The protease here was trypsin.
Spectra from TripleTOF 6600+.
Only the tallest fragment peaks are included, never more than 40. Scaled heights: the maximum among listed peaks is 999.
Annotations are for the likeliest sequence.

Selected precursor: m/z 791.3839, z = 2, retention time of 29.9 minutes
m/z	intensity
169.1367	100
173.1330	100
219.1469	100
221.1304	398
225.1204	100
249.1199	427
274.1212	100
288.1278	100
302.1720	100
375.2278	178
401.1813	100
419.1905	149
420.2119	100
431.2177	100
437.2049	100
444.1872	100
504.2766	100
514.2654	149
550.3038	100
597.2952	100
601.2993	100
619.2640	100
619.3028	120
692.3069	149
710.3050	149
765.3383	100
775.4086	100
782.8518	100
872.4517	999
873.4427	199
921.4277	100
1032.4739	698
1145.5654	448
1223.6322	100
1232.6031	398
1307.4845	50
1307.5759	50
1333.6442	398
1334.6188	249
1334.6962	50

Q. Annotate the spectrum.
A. y3 +VEK at 375.2278 | y6 +VDW at 775.4086 | y7 +P at 872.4517 | y8 +C[+57.0215] at 1032.4739 | y9 +L at 1145.5654 | y10 +S at 1232.6031 | y11 +T at 1333.6442 | b2 +TF at 249.1199 | b4 +TS at 437.2049 | b6 +LC[+57.0215] at 710.3050 | b4-18 at 419.1905 | b6-18 at 692.3069 | a2 at 221.1304 | int LC[+57.0215] at 274.1212 | int TSL at 302.1720 | int VDW at 401.1813

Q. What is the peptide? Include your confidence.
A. TFTSLC[+57.0215]PVDWVEK, probability 99%